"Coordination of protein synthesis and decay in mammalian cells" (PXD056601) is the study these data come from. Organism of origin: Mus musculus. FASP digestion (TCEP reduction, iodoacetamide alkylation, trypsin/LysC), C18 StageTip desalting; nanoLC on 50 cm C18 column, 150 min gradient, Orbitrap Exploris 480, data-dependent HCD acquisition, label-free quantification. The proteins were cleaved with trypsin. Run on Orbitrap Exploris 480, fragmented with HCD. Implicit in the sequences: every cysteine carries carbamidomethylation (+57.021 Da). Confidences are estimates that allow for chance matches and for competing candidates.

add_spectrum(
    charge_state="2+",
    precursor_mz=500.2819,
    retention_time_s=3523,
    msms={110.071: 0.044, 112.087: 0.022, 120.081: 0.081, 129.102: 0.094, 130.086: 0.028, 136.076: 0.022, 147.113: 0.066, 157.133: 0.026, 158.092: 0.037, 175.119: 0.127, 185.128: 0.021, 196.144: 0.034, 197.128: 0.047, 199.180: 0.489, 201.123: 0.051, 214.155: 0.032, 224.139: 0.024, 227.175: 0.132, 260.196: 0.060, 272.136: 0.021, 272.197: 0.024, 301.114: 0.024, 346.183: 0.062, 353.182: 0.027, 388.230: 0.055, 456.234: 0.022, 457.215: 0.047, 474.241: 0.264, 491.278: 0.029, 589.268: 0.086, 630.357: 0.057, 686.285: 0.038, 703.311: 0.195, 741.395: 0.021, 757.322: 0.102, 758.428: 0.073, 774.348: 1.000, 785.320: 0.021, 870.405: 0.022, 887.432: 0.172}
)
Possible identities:
- QLQEIAAAR 90%
Modifications: none; Calculated monoisotopic mass: 998.5509 Da; Mass error: -1.6 ppm; Share of listed intensity explained: 13%; Bonds covered: 4 of 8; Neutral mass: 998.549 Da
Identified fragments: 112.087 immonium R-NH3, 158.092 y1-NH3, 175.119 y1, 214.155 a2, 224.139 b2-H2O, 353.182 b3-NH3, 388.230 y4, 491.278 p-H2O 2+, 630.357 y6, 741.395 y7-NH3, 758.428 y7